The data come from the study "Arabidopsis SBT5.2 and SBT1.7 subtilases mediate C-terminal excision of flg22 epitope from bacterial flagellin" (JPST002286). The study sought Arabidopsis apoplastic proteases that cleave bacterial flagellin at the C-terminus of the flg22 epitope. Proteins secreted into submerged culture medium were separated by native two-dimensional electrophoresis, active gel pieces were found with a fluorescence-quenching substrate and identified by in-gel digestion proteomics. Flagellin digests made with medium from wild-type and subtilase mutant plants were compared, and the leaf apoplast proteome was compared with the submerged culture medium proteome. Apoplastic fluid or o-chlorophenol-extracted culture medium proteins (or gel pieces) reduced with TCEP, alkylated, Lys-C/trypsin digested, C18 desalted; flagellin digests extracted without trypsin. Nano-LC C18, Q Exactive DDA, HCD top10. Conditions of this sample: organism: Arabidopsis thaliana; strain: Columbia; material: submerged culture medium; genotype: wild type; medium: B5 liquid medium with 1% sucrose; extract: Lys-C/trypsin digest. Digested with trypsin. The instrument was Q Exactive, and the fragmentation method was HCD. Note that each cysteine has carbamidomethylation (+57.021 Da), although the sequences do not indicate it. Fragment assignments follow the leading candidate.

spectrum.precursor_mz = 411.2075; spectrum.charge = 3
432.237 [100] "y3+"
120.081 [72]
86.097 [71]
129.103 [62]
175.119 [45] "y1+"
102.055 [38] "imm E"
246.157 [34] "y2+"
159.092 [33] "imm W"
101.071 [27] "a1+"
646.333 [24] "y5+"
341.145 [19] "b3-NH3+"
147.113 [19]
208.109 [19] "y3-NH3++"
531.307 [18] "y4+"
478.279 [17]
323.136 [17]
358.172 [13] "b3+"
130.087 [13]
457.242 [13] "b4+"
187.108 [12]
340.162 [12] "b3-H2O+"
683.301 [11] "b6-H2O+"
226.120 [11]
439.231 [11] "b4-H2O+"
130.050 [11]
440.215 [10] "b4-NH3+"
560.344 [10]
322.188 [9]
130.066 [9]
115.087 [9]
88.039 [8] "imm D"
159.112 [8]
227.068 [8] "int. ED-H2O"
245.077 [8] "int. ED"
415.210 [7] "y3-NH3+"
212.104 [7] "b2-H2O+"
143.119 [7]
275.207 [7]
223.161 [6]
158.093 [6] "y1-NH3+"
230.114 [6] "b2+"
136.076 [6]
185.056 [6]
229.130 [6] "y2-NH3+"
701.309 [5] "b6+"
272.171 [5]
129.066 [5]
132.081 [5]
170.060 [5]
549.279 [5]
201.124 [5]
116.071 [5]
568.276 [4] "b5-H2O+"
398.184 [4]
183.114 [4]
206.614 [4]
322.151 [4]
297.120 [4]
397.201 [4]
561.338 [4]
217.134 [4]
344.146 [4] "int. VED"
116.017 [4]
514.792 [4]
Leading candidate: QTQVEDVWAR, 99%
Modifications: none
Calculated mass: 1230.5993 Da
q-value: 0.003
Protein match: Copper chaperone PCu(A)C (PSPTO_2850, Q881N8)
Position in protein: 33-42